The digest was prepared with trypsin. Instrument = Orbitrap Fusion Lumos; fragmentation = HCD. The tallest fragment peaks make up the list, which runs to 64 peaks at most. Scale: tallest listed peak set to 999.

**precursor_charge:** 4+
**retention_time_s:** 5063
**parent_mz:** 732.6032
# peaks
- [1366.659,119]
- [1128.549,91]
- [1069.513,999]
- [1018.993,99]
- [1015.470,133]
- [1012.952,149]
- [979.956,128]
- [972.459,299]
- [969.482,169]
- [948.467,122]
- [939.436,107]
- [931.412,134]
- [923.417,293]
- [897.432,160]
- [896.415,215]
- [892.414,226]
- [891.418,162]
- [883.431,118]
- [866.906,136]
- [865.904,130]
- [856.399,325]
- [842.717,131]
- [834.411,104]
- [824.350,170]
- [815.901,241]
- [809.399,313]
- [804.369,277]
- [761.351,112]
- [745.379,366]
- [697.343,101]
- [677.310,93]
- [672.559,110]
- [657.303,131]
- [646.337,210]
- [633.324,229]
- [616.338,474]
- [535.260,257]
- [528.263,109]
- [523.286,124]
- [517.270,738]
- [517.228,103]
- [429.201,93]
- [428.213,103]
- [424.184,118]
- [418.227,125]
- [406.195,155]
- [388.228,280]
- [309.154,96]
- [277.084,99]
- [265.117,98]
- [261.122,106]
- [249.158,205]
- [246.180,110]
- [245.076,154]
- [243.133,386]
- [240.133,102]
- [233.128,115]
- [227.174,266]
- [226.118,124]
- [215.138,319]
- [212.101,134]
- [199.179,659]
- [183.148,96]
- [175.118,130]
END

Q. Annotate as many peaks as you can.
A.
175.118: y1 +R
388.228: y3 +VN
517.270: y4 +E
616.338: y5 +V
745.379: y6 +E
892.414: y7 +M[+15.9949]
865.904: y13++
923.417: y14++ +D
979.956: y15++ +L
428.213: b4
856.399: b8
969.482: b9 +L
815.901: b14++
897.432: b15++ +Y
891.418: y14-CH4SO++
309.154: b3-H2O
523.286: b5-H2O
406.195: internal-YLE

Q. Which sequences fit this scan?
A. TPQTIGEELLDYRNYLEM[+15.9949]EVEVNR
Assignment confidence: confident, 99%
Other contenders: n/a

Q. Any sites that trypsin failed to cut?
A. Count: 1. Location: after R13.

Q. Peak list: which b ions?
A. b4, b8, b9, b14 and b15.

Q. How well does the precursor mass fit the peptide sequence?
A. Since the calculated m/z is 732.6077, the error works out to -6.2 ppm.

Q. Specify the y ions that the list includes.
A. y1, y3, y4, y5, y6, y7, y13, y14 and y15.